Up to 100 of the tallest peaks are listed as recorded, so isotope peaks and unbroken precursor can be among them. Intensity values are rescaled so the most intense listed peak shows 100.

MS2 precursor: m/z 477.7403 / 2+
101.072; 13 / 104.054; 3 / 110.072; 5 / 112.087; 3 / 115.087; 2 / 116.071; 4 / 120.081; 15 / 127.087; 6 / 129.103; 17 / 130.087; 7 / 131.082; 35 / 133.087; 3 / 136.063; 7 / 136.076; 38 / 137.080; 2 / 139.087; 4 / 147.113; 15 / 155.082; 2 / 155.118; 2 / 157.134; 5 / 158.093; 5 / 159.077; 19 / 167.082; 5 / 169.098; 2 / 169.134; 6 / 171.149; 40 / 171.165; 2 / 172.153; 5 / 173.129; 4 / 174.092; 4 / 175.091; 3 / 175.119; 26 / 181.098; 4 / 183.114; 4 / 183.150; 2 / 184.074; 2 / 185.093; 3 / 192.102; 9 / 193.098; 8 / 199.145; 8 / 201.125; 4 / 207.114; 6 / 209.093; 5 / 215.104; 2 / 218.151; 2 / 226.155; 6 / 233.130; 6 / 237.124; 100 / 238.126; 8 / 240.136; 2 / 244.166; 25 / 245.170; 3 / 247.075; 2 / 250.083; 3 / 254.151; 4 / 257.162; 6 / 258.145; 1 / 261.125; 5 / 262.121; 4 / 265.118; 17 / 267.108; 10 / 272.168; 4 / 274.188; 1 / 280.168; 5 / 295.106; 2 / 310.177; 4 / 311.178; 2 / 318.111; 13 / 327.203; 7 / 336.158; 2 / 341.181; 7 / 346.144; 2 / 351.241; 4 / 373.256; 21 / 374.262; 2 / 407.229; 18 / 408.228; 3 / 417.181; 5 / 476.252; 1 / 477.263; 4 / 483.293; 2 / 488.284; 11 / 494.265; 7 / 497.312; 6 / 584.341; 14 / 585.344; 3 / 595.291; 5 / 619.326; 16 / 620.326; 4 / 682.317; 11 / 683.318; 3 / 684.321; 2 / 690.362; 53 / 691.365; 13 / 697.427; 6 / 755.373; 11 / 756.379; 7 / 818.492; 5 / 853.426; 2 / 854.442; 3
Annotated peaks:
104.054,M immonium
112.087,R-NH3 immonium
136.076,Y immonium
137.080,Y immonium isotope
158.093,y1-NH3
175.119,y1
237.124,a2
238.126,a2 isotope
257.162,y2-NH3
265.118,b2
274.188,y2
318.111,internal AMD
336.158,b3
346.144,internal MDV
373.256,y3
374.262,y3 isotope
417.181,internal AMDV
488.284,y4
619.326,y5
620.326,y5 isotope
690.362,y6
691.365,y6 isotope
853.426,y7
Plausible peptides:
1. TYAMDVVR [very strong]
PTMs: none
Chemical formula: C41H67N11O13S
Error: +2.1 ppm
Source protein: Inorganic pyrophosphatase (ipp-1, Q6MVH7)
Residues: 216-223
Measured neutral mass: 953.466 Da
Order taken from the database: none

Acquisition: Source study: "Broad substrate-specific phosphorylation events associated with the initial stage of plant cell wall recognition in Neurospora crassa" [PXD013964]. Organism(s): Neurospora crassa. The protease here was trypsin. The instrument was Q Exactive.